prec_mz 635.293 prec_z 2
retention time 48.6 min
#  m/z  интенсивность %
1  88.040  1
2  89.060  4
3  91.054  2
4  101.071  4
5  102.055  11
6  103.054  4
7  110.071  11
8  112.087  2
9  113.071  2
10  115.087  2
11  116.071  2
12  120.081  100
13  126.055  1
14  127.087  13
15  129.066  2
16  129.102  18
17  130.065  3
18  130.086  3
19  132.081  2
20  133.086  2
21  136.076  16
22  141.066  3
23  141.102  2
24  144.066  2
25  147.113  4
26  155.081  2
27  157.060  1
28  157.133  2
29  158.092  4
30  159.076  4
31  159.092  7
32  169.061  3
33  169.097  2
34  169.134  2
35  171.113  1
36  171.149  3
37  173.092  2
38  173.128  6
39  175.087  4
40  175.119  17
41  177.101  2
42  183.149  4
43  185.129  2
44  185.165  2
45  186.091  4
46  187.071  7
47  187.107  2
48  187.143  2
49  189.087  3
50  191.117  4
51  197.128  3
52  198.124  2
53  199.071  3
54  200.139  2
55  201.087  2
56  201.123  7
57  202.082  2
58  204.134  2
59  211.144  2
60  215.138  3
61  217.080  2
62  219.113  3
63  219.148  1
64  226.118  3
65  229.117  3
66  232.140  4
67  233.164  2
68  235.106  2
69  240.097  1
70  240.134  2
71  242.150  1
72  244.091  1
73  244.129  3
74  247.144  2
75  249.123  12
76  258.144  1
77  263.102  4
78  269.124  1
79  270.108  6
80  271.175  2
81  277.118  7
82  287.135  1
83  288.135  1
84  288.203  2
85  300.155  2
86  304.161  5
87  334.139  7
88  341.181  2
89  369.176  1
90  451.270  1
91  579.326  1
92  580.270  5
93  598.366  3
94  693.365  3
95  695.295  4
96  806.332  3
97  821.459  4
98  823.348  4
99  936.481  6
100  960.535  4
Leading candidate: EGFLQDFEER
How sure: secure
Also possible: none found
Elemental formula: C56H80N14O20 | Monoisotopic mass: 1268.5673 Da | Backbone bonds with an ion: 7 of 9 | Order not fixed by the main ion series: E1-G2, F7-E8
Fragment ions: {"imm. D": 88.040, "imm. Q": 101.071, "a1": 102.055, "imm. R-NH3": 112.087, "imm. F": 120.081, "y1-NH3": 158.092, "a2": 159.076, "b2-H2O": 169.061, "y1": 175.119, "b2": 187.071, "y2-NH3": 287.135, "y2": 304.161, "b3": 334.139, "y4": 580.270, "y5": 695.295, "y6-NH3": 806.332, "y6": 823.348}

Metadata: The protease used was trypsin. Peptides were fragmented with HCD.